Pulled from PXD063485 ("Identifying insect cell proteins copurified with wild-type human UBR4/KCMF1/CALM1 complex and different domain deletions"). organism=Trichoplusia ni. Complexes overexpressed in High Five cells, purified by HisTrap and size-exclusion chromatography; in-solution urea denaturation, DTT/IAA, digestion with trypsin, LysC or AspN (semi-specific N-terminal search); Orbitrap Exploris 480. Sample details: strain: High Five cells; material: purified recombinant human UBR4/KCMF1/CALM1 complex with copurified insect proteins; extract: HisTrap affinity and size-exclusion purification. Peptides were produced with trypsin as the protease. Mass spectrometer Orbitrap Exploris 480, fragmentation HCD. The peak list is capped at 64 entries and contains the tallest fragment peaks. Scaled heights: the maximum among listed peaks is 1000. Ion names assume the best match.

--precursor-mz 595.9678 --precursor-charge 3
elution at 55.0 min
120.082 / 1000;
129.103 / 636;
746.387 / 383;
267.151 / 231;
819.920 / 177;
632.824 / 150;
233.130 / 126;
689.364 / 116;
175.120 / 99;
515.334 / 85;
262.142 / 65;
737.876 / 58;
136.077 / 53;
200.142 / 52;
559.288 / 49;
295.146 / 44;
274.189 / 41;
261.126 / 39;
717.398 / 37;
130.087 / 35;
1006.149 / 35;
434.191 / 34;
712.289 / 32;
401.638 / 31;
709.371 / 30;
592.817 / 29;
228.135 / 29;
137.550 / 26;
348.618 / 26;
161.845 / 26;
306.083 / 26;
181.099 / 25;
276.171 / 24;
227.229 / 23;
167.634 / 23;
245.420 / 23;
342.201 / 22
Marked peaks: 120.082 (immonium F); 175.120 (y1); 200.142 (int NL-CO); 228.135 (int NL); 267.151 (a2); 295.146 (b2); 515.334 (y4); 559.288 (y9 2+); 632.824 (y10 2+); 689.364 (y11 2+); 717.398 (y6); 737.876 (y12-NH3 2+); 746.387 (y12 2+); 819.920 (y13 2+)
First choice: FFNLFERDSDNLIR - almost certain, 99%
Theoretical neutral mass: 1784.8846 Da
Share of listed intensity explained: 64%
Bonds covered: 8 of 13
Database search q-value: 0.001
Taxon: Trichoplusia ni
Precursor neutral mass: 1784.882 Da
Order taken from the database: E6-D8, S9-D10, N11-I13